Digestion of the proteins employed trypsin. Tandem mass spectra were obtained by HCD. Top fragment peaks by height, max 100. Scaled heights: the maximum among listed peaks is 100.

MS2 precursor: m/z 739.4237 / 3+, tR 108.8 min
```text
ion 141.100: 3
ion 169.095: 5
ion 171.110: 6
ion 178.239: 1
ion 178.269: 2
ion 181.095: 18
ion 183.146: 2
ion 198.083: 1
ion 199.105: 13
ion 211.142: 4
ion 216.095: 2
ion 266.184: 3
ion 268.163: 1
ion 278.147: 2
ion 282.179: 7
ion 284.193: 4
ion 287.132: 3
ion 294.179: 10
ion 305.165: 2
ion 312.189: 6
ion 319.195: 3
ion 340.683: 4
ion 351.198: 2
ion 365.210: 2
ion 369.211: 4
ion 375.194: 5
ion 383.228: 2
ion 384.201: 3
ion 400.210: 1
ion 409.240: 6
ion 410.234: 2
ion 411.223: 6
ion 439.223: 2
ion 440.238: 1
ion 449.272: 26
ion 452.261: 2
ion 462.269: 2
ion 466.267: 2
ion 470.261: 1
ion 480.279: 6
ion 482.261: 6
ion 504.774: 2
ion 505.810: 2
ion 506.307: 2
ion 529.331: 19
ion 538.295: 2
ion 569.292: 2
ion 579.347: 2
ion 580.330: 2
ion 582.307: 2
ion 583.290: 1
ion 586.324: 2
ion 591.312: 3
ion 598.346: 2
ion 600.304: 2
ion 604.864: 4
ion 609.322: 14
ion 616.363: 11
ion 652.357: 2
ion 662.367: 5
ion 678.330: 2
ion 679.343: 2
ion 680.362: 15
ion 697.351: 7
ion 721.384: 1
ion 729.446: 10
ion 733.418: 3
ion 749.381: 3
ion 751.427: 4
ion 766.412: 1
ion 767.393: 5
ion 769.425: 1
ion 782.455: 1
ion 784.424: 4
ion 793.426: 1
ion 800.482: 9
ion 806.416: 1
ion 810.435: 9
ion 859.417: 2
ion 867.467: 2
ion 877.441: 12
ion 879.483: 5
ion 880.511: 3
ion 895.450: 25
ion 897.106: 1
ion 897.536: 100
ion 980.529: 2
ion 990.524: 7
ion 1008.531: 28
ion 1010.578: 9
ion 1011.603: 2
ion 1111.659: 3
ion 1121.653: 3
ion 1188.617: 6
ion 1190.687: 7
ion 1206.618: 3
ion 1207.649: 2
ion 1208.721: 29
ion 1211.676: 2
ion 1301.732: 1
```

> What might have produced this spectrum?
PTPLAEASQIPTIPALSPLTAK
How sure: 0.99
Runners-up: none found

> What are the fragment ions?
  897.536 y9+
  1208.721 y12+
  1008.531 b10+
  449.272 y9++
  895.450 b9+
  529.331 y5+
  181.095 b2-H2O+
  680.362 b7+
  609.322 b6+
  199.105 b2+
  877.441 b9-H2O+
  616.363 y6+
  294.179 internal-TPL-H2O
  729.446 y7+
  800.482 y8+
  990.524 b10-H2O+
  282.179 internal-PLA
  312.189 internal-TPL
  411.223 internal-PLAE
  1188.617 b12-H2O+
  171.110 a2+
  480.279 b5+
  482.261 internal-PLAEA
  409.240 b4+
  169.095 internal-PA
  767.393 b8+
  211.142 internal-PL
  604.864 y12++
  369.211 internal-PALS
  1111.659 y11+
  749.381 b8-H2O+
  591.312 b6-H2O+
  1206.618 b12+
  733.418 prec-H2O+++
  319.195 y3+
  287.132 internal-ASQ
  141.100 internal-PA-CO
  880.511 y9-NH3+
  216.095 internal-SQ
  579.347 internal-PALSPL
  462.269 b5-H2O+
  183.146 internal-PL-CO
  383.228 internal-TPLA
  569.292 internal-PLAEAS
  598.346 y6-H2O+
  506.307 y10++ iso1
  505.810 y10++
  466.267 internal-PALSP
  278.147 b3-H2O+
  268.163 a3+

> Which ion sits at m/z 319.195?
Identity of m/z 319.195: y3+ - the last 3 residues (TAK), charge 1+.

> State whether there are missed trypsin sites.
No missed sites.

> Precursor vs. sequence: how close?
The expected m/z is 739.4227, making the error +1.3 ppm.

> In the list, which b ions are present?
b2, b4, b5, b6, b7, b8, b9, b10 and b12.